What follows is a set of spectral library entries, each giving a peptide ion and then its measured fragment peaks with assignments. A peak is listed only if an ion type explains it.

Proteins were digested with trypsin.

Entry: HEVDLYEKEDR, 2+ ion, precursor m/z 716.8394
110.0714 [92] = Imm-H
175.1185 [31] = y1
239.1134 [40] = a2
240.1337 [40] = internal EK-H2O
249.0980 [12] = b2-H2O
258.1446 [7] = internal EK
267.1080 [100] = b2
290.1446 [11] = y2
348.1660 [28] = b3-H2O
366.1776 [9] = b3
547.2806 [30] = y4
594.2888 [8] = b5
648.3074 [10] = y10 2+
648.8102 [12] = y10 2+ isotope
707.8339 [12] = parent-H2O 2+
708.3295 [34] = parent-NH3 2+
839.3872 [14] = y6
952.4689 [38] = y7
1067.4991 [45] = y8
1166.5687 [98] = y9
1295.6089 [50] = y10
How sure: 99%

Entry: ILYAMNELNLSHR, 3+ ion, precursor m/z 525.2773
102.0552 [8] = Imm-E
104.0531 [12] = Imm-M
110.0715 [17] = Imm-H
136.0757 [91] = Imm-Y
173.1283 [13] = internal LS-CO
175.1190 [44] = y1
199.1803 [100] = a2
201.1232 [10] = internal LS
207.1127 [44] = internal YA-CO
227.1752 [32] = b2
235.1075 [36] = internal YA
244.0927 [13] = internal NE
246.0901 [9] = internal MN
249.1593 [28] = internal LY-CO
277.1549 [13] = internal LY
312.1764 [10] = y2
348.1905 [9] = internal LYA
375.1328 [8] = internal MNE
399.2096 [35] = y3
491.7557 [8] = y8 2+
512.2938 [26] = y4
557.2758 [20] = y9 2+
592.7945 [13] = y10 2+
609.3123 [7] = y5-NH3
626.3362 [52] = y5
674.3201 [13] = y11 2+
739.4192 [44] = y6
868.4623 [29] = y7
965.4839 [9] = y8-NH3
982.5049 [46] = y8
1113.5470 [27] = y9
1184.5836 [14] = y10
How sure: 99%

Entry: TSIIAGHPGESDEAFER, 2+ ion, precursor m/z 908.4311
110.0716 [5] = Imm-H
175.1185 [13] = y1
266.1240 [3] = internal AGH
284.1606 [18] = b3-H2O
302.1705 [9] = b3
415.2524 [4] = b4
522.2663 [5] = y4
568.7448 [9] = y10 2+
628.2682 [3] = y11-H2O 2+
637.2802 [8] = y11 2+
651.3100 [12] = y5
652.3772 [23] = a7
665.7861 [3] = y12 2+
680.3707 [20] = b7
701.3055 [4] = y13 2+
757.8436 [8] = y14 2+
814.3893 [3] = y15 2+
1039.4318 [5] = y9
1136.4835 [100] = y10
1273.5400 [5] = y11
1330.5718 [16] = y12
1401.5935 [18] = y13
How sure: 99%

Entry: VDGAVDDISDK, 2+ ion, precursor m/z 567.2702
129.1022 [100] = y1-H2O
130.0861 [11] = y1-NH3
147.1126 [22] = y1
187.1075 [26] = a2
215.1025 [31] = b2
244.0925 [18] = internal DGA
262.1394 [10] = y2
272.1235 [29] = b3
315.1648 [9] = a4
325.1495 [6] = b4-H2O
330.1286 [11] = internal VDD
343.1603 [13] = b4
349.1710 [37] = y3
462.2552 [20] = y4
577.2816 [18] = y5
692.3085 [38] = y6
791.3755 [35] = y7
862.4128 [10] = y8
919.4349 [43] = y9
1016.4537 [5] = y10-H2O
1034.4624 [30] = y10
How sure: 99%

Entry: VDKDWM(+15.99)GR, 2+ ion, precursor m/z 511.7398
175.1190 [28] = y1
187.1077 [26] = a2
215.1022 [12] = b2
232.1400 [11] = y2
315.1769 [10] = y3-CH4SO
325.1865 [12] = b3-H2O
359.1559 [8] = internal DKD
372.6933 [9] = y6-CH4SO 2+
379.1756 [13] = y3
396.1769 [9] = b6 2+
404.6920 [61] = y6 2+
430.2054 [15] = y7-CH4SO 2+
458.2243 [13] = b4
462.2045 [55] = y7 2+
479.7406 [11] = parent-CH4SO 2+
501.2563 [64] = y4-CH4SO
565.2554 [36] = y4
616.2836 [87] = y5-CH4SO
680.2834 [100] = y5
744.3778 [29] = y6-CH4SO
808.3765 [14] = y6
How sure: 99%